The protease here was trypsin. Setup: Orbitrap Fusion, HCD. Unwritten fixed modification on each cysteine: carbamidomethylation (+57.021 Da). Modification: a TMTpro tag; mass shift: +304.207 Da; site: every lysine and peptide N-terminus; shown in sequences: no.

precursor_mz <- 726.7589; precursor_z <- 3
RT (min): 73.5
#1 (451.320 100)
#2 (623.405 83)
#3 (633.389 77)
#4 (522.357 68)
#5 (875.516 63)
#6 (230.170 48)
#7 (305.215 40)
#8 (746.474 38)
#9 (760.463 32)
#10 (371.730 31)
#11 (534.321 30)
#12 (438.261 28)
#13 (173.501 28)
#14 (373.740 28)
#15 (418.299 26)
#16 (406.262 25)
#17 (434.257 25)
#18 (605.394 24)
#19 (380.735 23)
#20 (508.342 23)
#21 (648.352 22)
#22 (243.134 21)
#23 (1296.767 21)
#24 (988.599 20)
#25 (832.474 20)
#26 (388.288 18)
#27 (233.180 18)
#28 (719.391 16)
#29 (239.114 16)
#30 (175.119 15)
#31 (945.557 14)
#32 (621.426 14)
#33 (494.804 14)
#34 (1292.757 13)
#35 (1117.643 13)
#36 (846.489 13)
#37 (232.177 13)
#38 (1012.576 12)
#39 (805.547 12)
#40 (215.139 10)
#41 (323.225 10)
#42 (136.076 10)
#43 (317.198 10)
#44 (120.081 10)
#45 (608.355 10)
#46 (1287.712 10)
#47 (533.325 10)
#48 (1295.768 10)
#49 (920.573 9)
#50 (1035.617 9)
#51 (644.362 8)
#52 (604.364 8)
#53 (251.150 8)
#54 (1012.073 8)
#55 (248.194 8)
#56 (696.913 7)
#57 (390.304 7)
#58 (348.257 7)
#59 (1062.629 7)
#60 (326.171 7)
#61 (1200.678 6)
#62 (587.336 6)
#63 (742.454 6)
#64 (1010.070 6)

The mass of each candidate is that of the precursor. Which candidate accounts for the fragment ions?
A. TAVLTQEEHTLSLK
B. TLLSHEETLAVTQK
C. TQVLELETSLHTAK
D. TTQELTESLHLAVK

Best fit: C

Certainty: 0.99
Assignments:
* 451.320 = y1
* 522.357 = y2
* 623.405 = y3
* 760.463 = y4
* 380.735 = y4++
* 406.262 = b1
* 534.321 = b2
* 633.389 = b3
* 746.474 = b4
* 875.516 = b5
* 988.599 = b6
* 1117.643 = b7
* 742.454 = y4-H2O
* 371.730 = y4-H2O++
* 1200.678 = b8-H2O
* 1287.712 = b9-H2O
* 605.394 = a3
* 215.139 = int(LE-CO)
* 239.114 = int(HT)
* 243.134 = int(LE)
* 251.150 = int(LH)
* 305.215 = cleaved tag